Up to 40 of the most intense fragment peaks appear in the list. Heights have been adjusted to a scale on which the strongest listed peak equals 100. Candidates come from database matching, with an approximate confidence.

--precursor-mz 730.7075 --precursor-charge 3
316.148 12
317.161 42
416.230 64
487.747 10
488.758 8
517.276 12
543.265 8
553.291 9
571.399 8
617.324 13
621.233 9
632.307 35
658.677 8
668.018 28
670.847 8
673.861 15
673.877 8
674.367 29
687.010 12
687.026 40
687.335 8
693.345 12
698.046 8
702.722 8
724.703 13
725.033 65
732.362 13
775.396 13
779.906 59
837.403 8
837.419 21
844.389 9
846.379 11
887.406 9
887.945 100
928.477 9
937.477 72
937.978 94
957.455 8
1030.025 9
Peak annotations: [(887.945, "y16²⁺"), (937.978, "y17²⁺ M+1"), (937.477, "y17²⁺"), (725.033, "prec-NH3³⁺"), (416.230, "b4"), (779.906, "y14²⁺"), (317.161, "b3"), (687.026, "y19³⁺"), (632.307, "b6"), (668.018, "y18³⁺"), (837.419, "y15²⁺"), (673.861, "y12²⁺"), (617.324, "y11²⁺"), (724.703, "prec-H2O³⁺"), (775.396, "y7"), (517.276, "b5"), (316.148, "y3-H2O"), (553.291, "y10²⁺"), (844.389, "b8"), (1030.025, "b19²⁺"), (928.477, "y17-H2O²⁺"), (957.455, "b9"), (543.265, "b10²⁺")]
Likeliest peptide: MGKVTDPDIQTTKGRDLDSL, probability 0.90
Mods: none | Calculated monoisotopic mass: 2189.0998 Da | Matched intensity: 81% | Backbone bonds with an ion: 11 of 19 | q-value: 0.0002 | Taxon: Mus musculus | Observed mass: 2189.101 Da | Residues whose order the peaks leave open: P7-D8, T11-K13, G14-S19

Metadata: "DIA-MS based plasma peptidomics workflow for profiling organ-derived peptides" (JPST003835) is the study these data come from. The analysed material came from Mus musculus. Endogenous peptide extraction from mouse plasma (6 µL equivalent) and organs (400 µg equivalent); timsTOF HT LC-MS with DDA and DIA acquisition; some liver DDA runs compare precursor charge ranges 1-5 and 2-5. Sample conditions: material: pancreas; extract: endogenous peptide extract. The samples were not digested with a protease. The instrument used was timsTOF HT.